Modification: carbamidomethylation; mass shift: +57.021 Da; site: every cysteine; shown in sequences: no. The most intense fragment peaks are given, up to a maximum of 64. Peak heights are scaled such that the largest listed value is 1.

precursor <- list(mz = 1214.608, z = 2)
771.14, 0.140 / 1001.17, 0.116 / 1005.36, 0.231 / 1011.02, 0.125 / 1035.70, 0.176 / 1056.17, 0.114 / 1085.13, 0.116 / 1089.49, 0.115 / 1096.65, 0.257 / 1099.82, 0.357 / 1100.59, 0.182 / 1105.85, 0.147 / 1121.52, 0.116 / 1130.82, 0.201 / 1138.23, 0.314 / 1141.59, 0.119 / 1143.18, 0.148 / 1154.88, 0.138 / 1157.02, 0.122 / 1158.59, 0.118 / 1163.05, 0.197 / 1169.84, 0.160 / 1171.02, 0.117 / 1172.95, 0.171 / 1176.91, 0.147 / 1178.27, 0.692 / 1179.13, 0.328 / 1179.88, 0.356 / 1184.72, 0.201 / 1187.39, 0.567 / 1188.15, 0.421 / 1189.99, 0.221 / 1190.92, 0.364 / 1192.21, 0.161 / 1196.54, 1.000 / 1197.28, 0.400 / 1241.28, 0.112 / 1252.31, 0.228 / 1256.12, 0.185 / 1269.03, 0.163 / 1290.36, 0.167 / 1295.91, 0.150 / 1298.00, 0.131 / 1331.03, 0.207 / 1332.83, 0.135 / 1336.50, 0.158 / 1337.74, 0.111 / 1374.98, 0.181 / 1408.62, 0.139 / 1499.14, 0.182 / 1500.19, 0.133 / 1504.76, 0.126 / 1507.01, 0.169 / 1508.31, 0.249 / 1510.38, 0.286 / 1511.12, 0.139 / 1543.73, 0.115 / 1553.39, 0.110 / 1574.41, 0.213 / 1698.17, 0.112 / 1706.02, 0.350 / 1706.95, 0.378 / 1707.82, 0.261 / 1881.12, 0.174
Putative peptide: VTYSSDYFQQLYDFAVQLIK (about even)
Neutral mass: 2427.201 Da
Peak assignments: 1096.65 y9

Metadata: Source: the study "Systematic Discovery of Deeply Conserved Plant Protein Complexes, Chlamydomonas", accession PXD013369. The origin of the sample is Chlamydomonas reinhardtii. Conditions of this sample: run type: fraction series; strain: UTEX 2337 (cell wall-less); material: whole cells; extract: nuclear extract (CelLytic PN kit); method: size exclusion fractionation (BioSep-SEC-s4000), Orbitrap Fusion; fraction: 27. Proteolytic enzyme: trypsin. Fragment m/z values are accurate only to about 0.5.